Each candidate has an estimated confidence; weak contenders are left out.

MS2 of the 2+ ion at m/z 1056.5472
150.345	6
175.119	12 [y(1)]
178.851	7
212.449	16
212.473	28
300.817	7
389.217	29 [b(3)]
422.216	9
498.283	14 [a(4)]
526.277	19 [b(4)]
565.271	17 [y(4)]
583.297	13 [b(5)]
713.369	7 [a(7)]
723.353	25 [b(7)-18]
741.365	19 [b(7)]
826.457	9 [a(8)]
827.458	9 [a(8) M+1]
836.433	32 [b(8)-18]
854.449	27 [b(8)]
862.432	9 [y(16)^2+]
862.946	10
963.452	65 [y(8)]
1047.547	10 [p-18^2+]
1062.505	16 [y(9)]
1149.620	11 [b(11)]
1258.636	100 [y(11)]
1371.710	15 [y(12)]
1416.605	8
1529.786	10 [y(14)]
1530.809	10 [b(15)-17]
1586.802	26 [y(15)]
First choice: FGK(+56.03)HGGTIPVVPTAEFQDR
Probability correct: 90%
PTMs: propionylation on K3
Formula: C96H146N26O28
Calculated monoisotopic mass: 2111.0800 Da
Precursor mass error: -0.1 ppm
Intensity explained: 85%
Bond coverage: 9 of 18
Organism: Mus musculus
Precursor neutral mass: 2111.080 Da
Order not shown by the fragments: F1-K3, G6-T7, P9-V10, P12-E15, F16-D18

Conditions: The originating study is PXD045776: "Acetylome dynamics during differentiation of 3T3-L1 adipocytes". Origin (species): Mus musculus. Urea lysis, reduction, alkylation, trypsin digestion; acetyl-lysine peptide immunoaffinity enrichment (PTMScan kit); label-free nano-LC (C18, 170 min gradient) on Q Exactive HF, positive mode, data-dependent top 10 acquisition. Sample conditions: strain: 3T3-L1; material: differentiating adipocyte cells; extract: acetyl-lysine peptide immunoaffinity enrichment. The sample was digested using trypsin. Spectra were acquired on Q Exactive HF.